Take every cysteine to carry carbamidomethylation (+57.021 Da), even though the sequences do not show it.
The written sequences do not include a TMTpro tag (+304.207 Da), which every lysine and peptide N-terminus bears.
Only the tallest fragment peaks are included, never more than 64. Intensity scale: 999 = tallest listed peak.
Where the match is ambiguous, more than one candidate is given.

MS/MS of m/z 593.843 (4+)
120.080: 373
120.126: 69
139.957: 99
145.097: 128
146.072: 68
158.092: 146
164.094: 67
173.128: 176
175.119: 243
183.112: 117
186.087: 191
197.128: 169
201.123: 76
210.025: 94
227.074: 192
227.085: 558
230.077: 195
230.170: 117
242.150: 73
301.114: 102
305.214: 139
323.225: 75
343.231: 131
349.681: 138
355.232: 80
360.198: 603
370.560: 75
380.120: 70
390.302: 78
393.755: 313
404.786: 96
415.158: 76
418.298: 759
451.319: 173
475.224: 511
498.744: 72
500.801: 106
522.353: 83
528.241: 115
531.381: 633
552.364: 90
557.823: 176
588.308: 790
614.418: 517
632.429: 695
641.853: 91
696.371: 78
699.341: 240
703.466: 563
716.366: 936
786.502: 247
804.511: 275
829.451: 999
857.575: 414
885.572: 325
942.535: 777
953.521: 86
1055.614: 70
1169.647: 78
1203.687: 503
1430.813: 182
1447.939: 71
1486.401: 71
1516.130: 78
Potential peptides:
* ILTATVDNANILLQIDNAR, very high, 99%
Mods: only the fixed ones
Elemental formula: C97[13C]7H179N27[15N]2O33
Calculated monoisotopic mass: 2371.3396 Da
Matched intensity: 72%
Cleavages seen: 14 of 18
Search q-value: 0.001
Source protein: Keratin, type I cytoskeletal 17 (KRT17, Q04695)
Position in protein: 145-163
Residues the ladder does not order: V6-A9, N17-A18
Fragment annotation: y1-NH3 at 158.09, int(TV-CO) at 173.13, y1 at 175.12, int(TV-H2O) at 183.11, int(NA) at 186.09, int(TV) at 201.12, int(DN) at 230.08, int(LQ) at 242.15, int(DNA) at 301.11, intact tag at 305.21, y6-H2O++ at 349.68, int(LLQ) at 355.23, y3 at 360.20, a1 at 390.30, int(DNAN) at 415.16, b1 at 418.30, y4 at 475.22, b2 at 531.38, y5 at 588.31, b3-H2O at 614.42, b3 at 632.43, y6-NH3 at 699.34, b4 at 703.47, y6 at 716.37, b5-H2O at 786.50, b5 at 804.51, y7 at 829.45, b6-H2O at 885.57, y8 at 942.54, y9 at 1055.61, b9 at 1203.69, b11 at 1430.81

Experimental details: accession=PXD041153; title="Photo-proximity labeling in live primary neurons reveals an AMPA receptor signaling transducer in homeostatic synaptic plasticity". Taxon: Rattus norvegicus. Recorded for this sample: material: primary neurons. The peptides result from digestion with trypsin. The peptides were measured on Orbitrap Exploris 480. Note that fragments of known charge are reported as if singly charged.